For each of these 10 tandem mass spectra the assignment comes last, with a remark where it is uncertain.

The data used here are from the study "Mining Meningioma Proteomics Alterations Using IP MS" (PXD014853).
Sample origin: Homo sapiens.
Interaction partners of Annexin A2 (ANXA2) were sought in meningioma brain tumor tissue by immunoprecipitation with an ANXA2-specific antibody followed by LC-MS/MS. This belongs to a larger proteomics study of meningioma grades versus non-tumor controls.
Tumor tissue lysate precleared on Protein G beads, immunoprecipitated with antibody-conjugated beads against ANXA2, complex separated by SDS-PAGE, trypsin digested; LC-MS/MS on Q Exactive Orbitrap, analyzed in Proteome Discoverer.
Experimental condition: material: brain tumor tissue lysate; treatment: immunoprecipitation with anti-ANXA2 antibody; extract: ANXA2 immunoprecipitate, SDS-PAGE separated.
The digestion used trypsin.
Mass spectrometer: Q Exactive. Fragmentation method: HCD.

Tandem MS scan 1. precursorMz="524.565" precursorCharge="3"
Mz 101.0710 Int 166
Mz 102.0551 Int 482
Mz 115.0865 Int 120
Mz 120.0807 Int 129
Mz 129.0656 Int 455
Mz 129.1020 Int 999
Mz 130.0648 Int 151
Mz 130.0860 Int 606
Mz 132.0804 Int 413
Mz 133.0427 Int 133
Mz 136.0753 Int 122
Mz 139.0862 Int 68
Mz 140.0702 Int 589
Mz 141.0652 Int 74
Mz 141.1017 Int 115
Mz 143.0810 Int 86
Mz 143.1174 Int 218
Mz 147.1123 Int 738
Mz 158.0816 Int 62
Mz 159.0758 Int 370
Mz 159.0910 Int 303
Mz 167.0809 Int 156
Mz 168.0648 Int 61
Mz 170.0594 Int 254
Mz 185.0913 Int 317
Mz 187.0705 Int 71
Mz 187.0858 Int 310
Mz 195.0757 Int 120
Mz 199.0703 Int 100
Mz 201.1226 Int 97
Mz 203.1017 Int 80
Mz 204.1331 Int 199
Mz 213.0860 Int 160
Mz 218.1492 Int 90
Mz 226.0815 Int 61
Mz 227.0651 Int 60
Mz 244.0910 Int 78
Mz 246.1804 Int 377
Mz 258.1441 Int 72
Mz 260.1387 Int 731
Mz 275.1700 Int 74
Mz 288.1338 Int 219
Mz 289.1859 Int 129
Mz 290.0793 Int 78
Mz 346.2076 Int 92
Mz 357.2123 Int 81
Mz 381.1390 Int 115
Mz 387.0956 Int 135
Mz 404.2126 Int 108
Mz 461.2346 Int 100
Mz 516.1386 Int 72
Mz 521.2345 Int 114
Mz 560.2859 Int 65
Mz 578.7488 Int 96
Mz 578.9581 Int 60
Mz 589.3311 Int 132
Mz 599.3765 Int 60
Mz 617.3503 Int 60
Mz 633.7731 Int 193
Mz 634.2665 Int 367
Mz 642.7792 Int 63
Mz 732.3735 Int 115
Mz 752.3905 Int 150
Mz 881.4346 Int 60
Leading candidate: TWQDC[+57.0215]EYKD[+57.0215]AAK (50%); or TWQDC[+57.0215]EYK[+57.0215]DAAK (25%)
Peak identities (top candidate): 101.0710 immonium Q; 102.0551 immonium E; 129.1020 y1-H2O; 130.0860 y1-NH3; 133.0427 immonium C(cam); 136.0753 immonium Y; 147.1123 y1; 159.0910 immonium W; 201.1226 y2-NH3; 218.1492 y2; 260.1387 a2; 288.1338 b2; 289.1859 y3; 461.2346 y4; 521.2345 y8++; 578.7488 y9++; 589.3311 y5; 633.7731 y10-H2O++; 634.2665 y10-NH3++; 642.7792 y10++; 752.3905 y6; 881.4346 y7

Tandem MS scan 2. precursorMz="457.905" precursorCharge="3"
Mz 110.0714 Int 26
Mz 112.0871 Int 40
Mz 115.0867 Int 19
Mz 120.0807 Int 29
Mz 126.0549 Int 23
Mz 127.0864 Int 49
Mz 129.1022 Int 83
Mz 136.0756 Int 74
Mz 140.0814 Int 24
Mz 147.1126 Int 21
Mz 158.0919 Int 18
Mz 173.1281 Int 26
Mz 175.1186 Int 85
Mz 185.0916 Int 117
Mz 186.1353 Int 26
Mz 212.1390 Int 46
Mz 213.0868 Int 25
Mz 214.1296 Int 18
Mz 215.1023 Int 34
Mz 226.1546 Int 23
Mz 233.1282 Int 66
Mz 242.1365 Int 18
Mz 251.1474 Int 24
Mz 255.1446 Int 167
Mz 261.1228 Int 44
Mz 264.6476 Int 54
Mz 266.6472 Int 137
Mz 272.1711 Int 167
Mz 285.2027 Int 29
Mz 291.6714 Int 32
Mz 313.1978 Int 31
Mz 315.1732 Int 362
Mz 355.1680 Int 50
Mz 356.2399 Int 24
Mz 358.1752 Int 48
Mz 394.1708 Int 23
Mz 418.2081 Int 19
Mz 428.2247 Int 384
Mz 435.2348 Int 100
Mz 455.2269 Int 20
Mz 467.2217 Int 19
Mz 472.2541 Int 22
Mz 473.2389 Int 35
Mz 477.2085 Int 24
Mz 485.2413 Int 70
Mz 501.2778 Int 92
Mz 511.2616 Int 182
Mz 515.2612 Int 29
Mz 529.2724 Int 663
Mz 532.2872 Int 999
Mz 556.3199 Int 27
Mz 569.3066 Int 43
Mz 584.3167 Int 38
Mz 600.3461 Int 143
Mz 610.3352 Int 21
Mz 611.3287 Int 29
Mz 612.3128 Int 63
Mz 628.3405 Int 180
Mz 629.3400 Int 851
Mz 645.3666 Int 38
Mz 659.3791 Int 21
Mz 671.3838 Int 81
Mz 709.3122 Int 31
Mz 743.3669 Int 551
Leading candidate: [+57.0215]-RVDTVDPPYPR (90%)
Theoretical neutral mass: 1370.6943 Da
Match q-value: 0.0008
From protein: Vitronectin (VTN, P04004)
Location: 453-463
Residues the ladder does not order: none
Peak identities: 112.0871 immonium R-NH3; 136.0756 immonium Y; 158.0919 y1-NH3; 175.1186 y1; 185.0916 internal DP-CO; 186.1353 a1; 213.0868 internal DP; 214.1296 b1; 215.1023 internal VD; 233.1282 internal PY-CO; 255.1446 y2-NH3; 261.1228 internal PY; 266.6472 y4++; 272.1711 y2; 285.2027 a2; 313.1978 b2; 315.1732 y5++; 358.1752 internal PPY; 418.2081 y3-NH3; 428.2247 b3; 435.2348 y3; 455.2269 internal PPYP; 501.2778 a4; 511.2616 b4-H2O; 515.2612 y4-NH3; 529.2724 b4; 532.2872 y4; 600.3461 a5; 610.3352 b5-H2O; 612.3128 y5-NH3; 628.3405 b5; 629.3400 y5; 743.3669 b6

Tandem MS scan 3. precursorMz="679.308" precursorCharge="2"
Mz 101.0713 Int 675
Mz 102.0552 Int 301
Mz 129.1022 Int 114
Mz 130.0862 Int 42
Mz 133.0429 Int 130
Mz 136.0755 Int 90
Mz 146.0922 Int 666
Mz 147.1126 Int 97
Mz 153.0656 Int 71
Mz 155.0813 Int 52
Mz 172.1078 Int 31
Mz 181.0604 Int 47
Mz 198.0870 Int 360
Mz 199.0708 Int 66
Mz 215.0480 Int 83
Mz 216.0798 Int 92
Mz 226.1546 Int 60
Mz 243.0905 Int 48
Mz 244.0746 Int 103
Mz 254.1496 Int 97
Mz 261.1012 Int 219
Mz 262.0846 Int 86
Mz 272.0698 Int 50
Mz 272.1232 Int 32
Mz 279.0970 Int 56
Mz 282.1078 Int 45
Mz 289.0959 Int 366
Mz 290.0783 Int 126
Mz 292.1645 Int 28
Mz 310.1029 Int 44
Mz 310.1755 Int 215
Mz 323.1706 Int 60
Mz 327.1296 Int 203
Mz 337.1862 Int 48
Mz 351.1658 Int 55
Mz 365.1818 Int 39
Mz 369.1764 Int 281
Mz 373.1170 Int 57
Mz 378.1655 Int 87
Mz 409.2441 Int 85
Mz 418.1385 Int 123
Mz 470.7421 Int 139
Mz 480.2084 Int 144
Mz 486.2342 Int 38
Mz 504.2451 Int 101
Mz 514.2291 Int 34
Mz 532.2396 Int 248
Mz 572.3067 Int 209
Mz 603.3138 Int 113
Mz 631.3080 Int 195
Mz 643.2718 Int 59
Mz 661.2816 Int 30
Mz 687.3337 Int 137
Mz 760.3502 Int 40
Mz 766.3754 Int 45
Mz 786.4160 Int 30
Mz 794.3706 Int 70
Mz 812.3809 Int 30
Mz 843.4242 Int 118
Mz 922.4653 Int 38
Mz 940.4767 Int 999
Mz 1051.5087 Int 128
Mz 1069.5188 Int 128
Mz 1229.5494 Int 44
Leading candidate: [+57.0215]-AC[+57.0215]EPGVDYVYK (80%)
Peak identities: 101.0713 a1; 102.0552 immonium E; 129.1022 y1-H2O; 130.0862 y1-NH3; 133.0429 immonium C(cam); 136.0755 immonium Y; 147.1126 y1; 155.0813 internal PG; 254.1496 internal PGV; 261.1012 a2; 262.0846 internal C[+57.0215]E-CO; 272.0698 internal C[+57.0215]E-H2O; 272.1232 internal GVD; 279.0970 internal DY; 289.0959 b2; 290.0783 internal C[+57.0215]E; 292.1645 y2-H2O; 310.1755 y2; 369.1764 internal PGVD; 378.1655 internal VDY; 409.2441 y3; 418.1385 b3; 470.7421 y8++; 532.2396 internal PGVDY; 572.3067 y4; 631.3080 internal PGVDYV; 687.3337 y5; 843.4242 y7; 922.4653 y8-H2O; 940.4767 y8; 1051.5087 y9-H2O; 1069.5188 y9; 1229.5494 y10

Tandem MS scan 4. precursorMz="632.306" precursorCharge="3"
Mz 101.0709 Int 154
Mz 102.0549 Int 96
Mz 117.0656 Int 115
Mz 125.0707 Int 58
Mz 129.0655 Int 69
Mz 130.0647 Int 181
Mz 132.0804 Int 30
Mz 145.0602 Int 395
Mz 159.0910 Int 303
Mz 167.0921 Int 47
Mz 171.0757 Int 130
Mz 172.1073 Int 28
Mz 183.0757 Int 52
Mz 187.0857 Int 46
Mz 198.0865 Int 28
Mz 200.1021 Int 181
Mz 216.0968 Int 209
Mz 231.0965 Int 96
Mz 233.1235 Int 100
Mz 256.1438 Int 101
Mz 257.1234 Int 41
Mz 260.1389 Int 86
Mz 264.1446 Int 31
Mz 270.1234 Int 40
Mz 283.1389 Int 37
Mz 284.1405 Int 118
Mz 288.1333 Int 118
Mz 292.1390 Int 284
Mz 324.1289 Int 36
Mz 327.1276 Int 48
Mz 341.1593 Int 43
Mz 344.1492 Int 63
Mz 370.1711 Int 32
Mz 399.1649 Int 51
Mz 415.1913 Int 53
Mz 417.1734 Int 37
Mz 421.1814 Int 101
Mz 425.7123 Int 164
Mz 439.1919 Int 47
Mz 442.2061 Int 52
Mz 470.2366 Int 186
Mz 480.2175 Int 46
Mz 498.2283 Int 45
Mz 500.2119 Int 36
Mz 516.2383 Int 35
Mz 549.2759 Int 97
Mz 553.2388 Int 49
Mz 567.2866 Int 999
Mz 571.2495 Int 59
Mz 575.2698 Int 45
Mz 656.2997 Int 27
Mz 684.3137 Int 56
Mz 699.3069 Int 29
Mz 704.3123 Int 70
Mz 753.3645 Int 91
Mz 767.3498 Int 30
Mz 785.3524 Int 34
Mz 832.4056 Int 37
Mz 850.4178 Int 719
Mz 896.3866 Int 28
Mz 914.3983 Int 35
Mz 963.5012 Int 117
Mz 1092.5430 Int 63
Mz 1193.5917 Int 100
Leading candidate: SGAQATWTELPWPH[+57.0215]EK (55%); or SGAQATWTELPWPHE[+57.0215]K (20%)
Peak identities (top candidate): 101.0709 immonium Q; 102.0549 immonium E; 117.0656 a2; 129.0655 internal GA; 145.0602 b2; 159.0910 immonium W; 172.1073 internal AQ-CO; 198.0865 b3-H2O; 200.1021 internal AQ; 216.0968 b3; 231.0965 internal TE; 256.1438 internal PW-CO; 257.1234 internal GAQ; 260.1389 internal TW-CO; 264.1446 internal PH[+57.0215]-CO; 270.1234 internal TW-H2O; 284.1405 internal PW; 288.1333 internal TW; 292.1390 internal PH[+57.0215]; 324.1289 internal H[+57.0215]E; 327.1276 b4-NH3; 399.1649 internal WTE-H2O; 415.1913 b5; 417.1734 internal WTE; 421.1814 internal PH[+57.0215]E; 425.7123 y6++; 470.2366 y3; 498.2283 b6-H2O; 516.2383 b6; 549.2759 y4-H2O; 567.2866 y4; 575.2698 internal PWPH[+57.0215]; 684.3137 b7-H2O; 704.3123 internal PWPH[+57.0215]E; 753.3645 y5; 785.3524 b8-H2O; 832.4056 y6-H2O; 850.4178 y6; 914.3983 b9-H2O; 963.5012 y7; 1092.5430 y8; 1193.5917 y9

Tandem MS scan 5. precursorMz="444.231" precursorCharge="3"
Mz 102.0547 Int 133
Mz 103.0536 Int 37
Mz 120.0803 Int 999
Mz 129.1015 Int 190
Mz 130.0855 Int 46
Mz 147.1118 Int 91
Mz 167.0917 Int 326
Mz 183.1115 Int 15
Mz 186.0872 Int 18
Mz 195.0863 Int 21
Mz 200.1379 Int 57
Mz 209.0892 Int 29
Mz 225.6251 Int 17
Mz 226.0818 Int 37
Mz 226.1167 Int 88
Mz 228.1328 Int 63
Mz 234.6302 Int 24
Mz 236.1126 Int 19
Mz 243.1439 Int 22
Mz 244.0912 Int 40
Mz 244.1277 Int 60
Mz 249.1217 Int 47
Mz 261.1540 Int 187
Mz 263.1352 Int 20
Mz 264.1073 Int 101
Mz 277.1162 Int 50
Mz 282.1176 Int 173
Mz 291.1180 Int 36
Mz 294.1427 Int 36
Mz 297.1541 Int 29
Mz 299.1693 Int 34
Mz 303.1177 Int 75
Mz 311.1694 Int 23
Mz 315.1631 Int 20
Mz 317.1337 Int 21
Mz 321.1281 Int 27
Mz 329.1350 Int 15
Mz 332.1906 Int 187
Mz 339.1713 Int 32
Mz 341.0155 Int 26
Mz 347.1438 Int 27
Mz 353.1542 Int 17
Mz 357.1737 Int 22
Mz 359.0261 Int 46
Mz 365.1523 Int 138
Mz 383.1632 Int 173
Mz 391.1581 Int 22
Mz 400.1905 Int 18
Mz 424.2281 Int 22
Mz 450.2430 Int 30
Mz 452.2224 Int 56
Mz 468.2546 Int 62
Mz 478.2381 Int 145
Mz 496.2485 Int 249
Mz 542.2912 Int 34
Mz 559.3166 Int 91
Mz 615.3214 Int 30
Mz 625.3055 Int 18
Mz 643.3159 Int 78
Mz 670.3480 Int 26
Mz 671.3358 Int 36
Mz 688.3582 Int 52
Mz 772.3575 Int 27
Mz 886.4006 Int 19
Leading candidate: [+57.0215]-HSTIFENLANK (65%); or H[+57.0215]STIFENLANK (25%)
From protein: Serotransferrin (TF, P02787)
Location: 226-236
Peak identities (top candidate): 102.0547 immonium E; 120.0803 immonium F; 129.1015 y1-H2O; 130.0855 y1-NH3; 147.1118 y1; 167.0917 a1; 186.0872 internal AN; 195.0863 b1; 200.1379 internal NL-CO; 226.0818 internal EN-H2O; 228.1328 internal NL; 243.1439 y2-H2O; 244.0912 internal EN; 244.1277 y2-NH3; 249.1217 internal FE-CO; 261.1540 y2; 264.1073 b2-H2O; 277.1162 internal FE; 282.1176 b2; 299.1693 internal NLA; 315.1631 y3-NH3; 332.1906 y3; 357.1737 internal ENL; 365.1523 b3-H2O; 383.1632 b3; 391.1581 internal FEN; 468.2546 a4; 478.2381 b4-H2O; 496.2485 b4; 542.2912 y5-NH3; 559.3166 y5; 615.3214 a5; 625.3055 b5-H2O; 643.3159 b5; 670.3480 y6-H2O; 671.3358 y6-NH3; 688.3582 y6; 772.3575 b6; 886.4006 b7

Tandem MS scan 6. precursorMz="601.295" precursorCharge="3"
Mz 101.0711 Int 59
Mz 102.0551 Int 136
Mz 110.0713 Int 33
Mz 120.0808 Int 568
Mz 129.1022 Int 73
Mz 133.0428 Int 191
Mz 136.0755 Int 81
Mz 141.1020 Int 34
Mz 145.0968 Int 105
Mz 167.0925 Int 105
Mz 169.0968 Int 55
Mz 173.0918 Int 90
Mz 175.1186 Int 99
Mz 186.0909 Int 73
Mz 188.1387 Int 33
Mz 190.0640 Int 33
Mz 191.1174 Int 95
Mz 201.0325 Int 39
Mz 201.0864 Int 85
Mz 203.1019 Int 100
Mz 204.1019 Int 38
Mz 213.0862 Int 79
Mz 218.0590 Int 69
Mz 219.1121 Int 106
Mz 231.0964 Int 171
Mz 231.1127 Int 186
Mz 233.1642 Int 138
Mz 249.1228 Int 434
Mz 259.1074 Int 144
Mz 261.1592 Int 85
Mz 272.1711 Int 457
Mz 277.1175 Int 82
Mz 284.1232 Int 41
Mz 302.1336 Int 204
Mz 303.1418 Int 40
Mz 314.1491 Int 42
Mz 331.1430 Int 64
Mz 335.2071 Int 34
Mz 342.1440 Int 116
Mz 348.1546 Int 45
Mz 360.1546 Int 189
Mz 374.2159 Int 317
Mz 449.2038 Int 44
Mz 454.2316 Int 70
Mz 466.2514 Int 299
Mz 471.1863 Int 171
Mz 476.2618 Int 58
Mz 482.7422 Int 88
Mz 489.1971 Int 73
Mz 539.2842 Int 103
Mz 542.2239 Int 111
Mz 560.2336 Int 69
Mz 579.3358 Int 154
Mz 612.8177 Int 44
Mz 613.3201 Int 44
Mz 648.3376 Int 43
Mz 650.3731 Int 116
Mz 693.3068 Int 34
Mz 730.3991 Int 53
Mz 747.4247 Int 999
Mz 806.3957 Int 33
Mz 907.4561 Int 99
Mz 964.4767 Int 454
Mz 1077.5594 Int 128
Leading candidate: EFTEAFLGC[+57.0215]PAIH[+57.0215]PR (90%)
Theoretical neutral mass: 1800.8617 Da
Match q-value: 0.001
From protein: N-acetylmuramoyl-L-alanine amidase (PGLYRP2, Q96PD5)
Location: 371-385
Residues the ladder does not order: E1-F2, T3-E4
Peak identities: 102.0551 a1; 110.0713 immonium H; 120.0808 immonium F; 133.0428 immonium C(cam); 141.1020 internal PA-CO; 169.0968 internal PA; 173.0918 internal EA-CO; 175.1186 y1; 190.0640 internal GC[+57.0215]-CO; 191.1174 internal AF-CO; 201.0864 internal EA; 203.1019 internal TE-CO; 213.0862 internal TE-H2O; 218.0590 internal GC[+57.0215]; 219.1121 internal AF; 231.0964 internal TE; 233.1642 internal FL-CO; 249.1228 a2; 259.1074 b2-H2O; 261.1592 internal FL; 272.1711 y2; 277.1175 b2; 284.1232 internal TEA-H2O; 302.1336 internal TEA; 331.1430 internal LGC[+57.0215]; 348.1546 internal EAF; 360.1546 b3-H2O; 374.2159 y6++; 449.2038 internal FTEA; 454.2316 y7++; 466.2514 y3; 476.2618 internal PAIH[+57.0215]; 482.7422 y8++; 489.1971 b4-H2O; 539.2842 y9++; 560.2336 b5-H2O; 579.3358 y4; 612.8177 y10++; 613.3201 y10++ M+1; 648.3376 y11++; 650.3731 y5; 730.3991 y6-NH3; 747.4247 y6; 907.4561 y7; 964.4767 y8; 1077.5594 y9

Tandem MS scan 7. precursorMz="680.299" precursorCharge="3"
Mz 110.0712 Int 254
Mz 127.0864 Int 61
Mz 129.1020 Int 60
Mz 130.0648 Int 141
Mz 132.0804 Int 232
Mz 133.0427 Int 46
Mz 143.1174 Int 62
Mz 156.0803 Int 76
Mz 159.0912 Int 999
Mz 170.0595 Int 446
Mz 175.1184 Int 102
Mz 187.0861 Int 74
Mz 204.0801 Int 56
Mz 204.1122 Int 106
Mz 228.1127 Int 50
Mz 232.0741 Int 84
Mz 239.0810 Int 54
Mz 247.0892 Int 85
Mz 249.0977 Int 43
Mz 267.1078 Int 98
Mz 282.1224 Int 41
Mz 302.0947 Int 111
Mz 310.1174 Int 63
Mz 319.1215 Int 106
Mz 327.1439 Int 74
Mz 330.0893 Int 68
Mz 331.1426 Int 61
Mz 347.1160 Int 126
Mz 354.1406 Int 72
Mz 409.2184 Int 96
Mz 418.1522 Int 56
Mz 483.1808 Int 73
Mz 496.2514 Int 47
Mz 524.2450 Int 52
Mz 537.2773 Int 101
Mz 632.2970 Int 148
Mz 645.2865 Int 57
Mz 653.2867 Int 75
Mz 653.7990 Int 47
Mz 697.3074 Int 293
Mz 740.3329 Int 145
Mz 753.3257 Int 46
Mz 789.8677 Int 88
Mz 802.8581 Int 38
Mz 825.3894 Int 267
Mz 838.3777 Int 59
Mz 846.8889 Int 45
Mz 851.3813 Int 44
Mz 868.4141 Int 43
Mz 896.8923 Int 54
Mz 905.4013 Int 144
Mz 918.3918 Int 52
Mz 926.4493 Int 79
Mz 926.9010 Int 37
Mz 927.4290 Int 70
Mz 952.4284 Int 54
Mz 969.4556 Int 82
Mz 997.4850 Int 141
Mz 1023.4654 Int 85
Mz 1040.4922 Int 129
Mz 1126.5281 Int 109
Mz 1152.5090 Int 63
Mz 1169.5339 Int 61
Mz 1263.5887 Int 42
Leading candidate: no peptide assigned

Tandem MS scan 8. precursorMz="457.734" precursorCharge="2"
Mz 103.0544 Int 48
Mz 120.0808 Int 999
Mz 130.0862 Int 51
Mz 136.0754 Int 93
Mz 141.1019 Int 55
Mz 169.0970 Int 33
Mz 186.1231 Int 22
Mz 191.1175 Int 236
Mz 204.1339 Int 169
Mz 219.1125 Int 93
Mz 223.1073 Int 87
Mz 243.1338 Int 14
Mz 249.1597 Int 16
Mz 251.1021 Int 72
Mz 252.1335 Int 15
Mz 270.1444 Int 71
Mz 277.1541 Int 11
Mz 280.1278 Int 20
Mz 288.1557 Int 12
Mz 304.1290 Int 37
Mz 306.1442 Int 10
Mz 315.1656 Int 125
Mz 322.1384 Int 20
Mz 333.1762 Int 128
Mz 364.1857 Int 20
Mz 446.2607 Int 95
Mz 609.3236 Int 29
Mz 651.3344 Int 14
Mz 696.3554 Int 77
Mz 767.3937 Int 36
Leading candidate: FASYIEK[+57.0215] (65%); or FASYIE[+57.0215]K (10%)
Peak identities (top candidate): 120.0808 immonium F; 136.0754 immonium Y; 186.1231 y1-H2O; 191.1175 a2; 204.1339 y1; 219.1125 b2; 223.1073 internal SY-CO; 243.1338 internal IE; 249.1597 internal YI-CO; 251.1021 internal SY; 277.1541 internal YI; 304.1290 internal ASY-H2O; 306.1442 b3; 315.1656 y2-H2O; 322.1384 internal ASY; 333.1762 y2; 364.1857 internal SYI; 446.2607 y3; 609.3236 y4; 696.3554 y5; 767.3937 y6

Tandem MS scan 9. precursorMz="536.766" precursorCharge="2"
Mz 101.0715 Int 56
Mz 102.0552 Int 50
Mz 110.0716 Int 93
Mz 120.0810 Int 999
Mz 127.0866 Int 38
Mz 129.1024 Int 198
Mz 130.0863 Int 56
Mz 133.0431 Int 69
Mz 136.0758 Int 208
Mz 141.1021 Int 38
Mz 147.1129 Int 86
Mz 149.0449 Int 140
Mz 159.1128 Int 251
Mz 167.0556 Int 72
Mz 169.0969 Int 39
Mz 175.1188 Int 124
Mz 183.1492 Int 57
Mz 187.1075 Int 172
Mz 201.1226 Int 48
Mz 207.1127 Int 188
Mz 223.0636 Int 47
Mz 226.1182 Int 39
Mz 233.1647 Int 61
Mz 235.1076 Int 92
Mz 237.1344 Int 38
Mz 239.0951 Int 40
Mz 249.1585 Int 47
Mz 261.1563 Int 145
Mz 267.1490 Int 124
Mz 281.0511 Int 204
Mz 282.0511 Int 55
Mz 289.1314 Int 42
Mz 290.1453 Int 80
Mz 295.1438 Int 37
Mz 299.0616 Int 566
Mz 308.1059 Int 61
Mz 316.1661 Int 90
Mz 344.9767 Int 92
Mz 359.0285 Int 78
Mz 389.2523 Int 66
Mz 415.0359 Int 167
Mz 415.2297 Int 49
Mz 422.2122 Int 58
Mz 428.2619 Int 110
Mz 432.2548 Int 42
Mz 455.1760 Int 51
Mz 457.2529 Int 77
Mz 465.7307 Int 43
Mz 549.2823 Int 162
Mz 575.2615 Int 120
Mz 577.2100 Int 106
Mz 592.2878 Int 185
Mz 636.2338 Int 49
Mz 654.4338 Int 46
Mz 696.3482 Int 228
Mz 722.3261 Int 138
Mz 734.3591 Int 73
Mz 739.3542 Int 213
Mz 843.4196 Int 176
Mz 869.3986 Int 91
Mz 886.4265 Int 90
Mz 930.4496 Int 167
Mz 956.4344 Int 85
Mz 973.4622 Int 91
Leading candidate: VSFFC[+57.0215]K[+43.0058]NK (90%)
Theoretical neutral mass: 1071.5172 Da
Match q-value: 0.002
From protein: Beta-2-glycoprotein 1 (APOH, P02749)
Location: 296-303
Residues the ladder does not order: none
Peak identities: 120.0810 immonium F; 129.1024 y1-H2O; 130.0863 y1-NH3; 133.0431 immonium C(cam); 147.1129 y1; 159.1128 a2; 169.0969 b2-H2O; 187.1075 b2; 261.1563 y2; 316.1661 b3-H2O; 415.2297 y3-NH3; 432.2548 y3; 455.1760 internal FFC[+57.0215]; 575.2615 y4-NH3; 592.2878 y4; 722.3261 y5-NH3; 739.3542 y5; 869.3986 y6-NH3; 886.4265 y6; 956.4344 y7-NH3; 973.4622 y7

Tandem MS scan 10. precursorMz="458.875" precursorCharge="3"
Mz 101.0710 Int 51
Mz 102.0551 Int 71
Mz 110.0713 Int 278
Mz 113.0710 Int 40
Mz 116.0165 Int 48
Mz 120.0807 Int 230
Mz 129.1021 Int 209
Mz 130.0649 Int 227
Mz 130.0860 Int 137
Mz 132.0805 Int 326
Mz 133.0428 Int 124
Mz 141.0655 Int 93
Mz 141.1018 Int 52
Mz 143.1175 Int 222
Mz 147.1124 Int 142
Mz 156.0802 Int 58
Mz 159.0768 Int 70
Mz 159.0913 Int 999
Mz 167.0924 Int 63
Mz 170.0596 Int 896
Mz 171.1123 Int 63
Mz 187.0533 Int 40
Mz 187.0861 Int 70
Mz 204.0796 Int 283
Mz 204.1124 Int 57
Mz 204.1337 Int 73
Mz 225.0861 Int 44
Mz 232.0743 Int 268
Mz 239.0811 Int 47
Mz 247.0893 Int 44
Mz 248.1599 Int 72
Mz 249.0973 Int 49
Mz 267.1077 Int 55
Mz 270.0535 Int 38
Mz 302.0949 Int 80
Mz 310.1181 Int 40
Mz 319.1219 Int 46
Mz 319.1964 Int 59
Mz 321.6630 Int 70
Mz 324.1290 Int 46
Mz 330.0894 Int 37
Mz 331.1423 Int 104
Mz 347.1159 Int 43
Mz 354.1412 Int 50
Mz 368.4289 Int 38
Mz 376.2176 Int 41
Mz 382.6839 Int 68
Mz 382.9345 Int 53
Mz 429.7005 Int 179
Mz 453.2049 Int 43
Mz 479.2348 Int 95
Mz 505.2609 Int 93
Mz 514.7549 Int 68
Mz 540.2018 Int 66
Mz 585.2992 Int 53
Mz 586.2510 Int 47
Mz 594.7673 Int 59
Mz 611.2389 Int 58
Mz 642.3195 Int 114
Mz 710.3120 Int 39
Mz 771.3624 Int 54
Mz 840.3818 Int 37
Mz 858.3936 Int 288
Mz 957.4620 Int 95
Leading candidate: WC[+57.0215]AVSEHE[+57.0215]ATK (65%); or WC[+57.0215]AVSEH[+57.0215]EATK (5%)
Peak identities (top candidate): 102.0551 immonium E; 110.0713 immonium H; 129.1021 y1-H2O; 130.0860 y1-NH3; 133.0428 immonium C(cam); 147.1124 y1; 159.0913 immonium W; 248.1599 y2; 319.1219 a2; 319.1964 y3; 321.6630 y5++; 331.1423 internal C[+57.0215]AV; 347.1159 b2; 354.1412 internal SEH; 429.7005 y7++; 453.2049 internal VSEH; 479.2348 y8++; 505.2609 y4; 514.7549 y9++; 540.2018 internal SEHE[+57.0215]; 594.7673 y10++; 642.3195 y5; 771.3624 y6; 840.3818 y7-H2O; 858.3936 y7; 957.4620 y8